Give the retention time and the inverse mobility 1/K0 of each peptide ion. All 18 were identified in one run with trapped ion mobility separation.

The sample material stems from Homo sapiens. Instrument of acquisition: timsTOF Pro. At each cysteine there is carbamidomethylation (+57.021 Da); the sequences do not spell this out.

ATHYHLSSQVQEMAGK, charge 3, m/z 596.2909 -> 1/K0 0.852, RT 31.3 min
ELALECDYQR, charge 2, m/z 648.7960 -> 1/K0 0.942, RT 42.5 min
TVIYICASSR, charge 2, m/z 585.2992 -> 1/K0 0.895, RT 41.4 min
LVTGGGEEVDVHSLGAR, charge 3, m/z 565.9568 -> 1/K0 0.872, RT 43.7 min
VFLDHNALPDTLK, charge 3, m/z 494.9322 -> 1/K0 0.801, RT 56.3 min
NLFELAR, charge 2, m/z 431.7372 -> 1/K0 0.799, RT 54.6 min
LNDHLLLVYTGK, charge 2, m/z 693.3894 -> 1/K0 1.019, RT 56.8 min
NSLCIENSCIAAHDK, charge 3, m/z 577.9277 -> 1/K0 0.873, RT 36.7 min
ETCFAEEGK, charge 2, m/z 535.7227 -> 1/K0 0.855, RT 21.2 min
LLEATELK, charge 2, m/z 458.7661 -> 1/K0 0.817, RT 40.4 min
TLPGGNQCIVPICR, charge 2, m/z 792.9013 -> 1/K0 1.026, RT 54.6 min
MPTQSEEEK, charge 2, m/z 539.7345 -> 1/K0 0.877, RT 13.6 min
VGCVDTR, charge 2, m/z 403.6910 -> 1/K0 0.766, RT 10.0 min
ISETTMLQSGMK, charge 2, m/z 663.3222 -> 1/K0 0.952, RT 45.0 min
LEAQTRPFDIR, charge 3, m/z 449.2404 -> 1/K0 0.800, RT 40.6 min
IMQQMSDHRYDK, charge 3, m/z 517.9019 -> 1/K0 0.782, RT 20.9 min
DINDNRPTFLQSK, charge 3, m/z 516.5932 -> 1/K0 0.780, RT 41.7 min
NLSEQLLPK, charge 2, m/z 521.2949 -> 1/K0 0.887, RT 48.0 min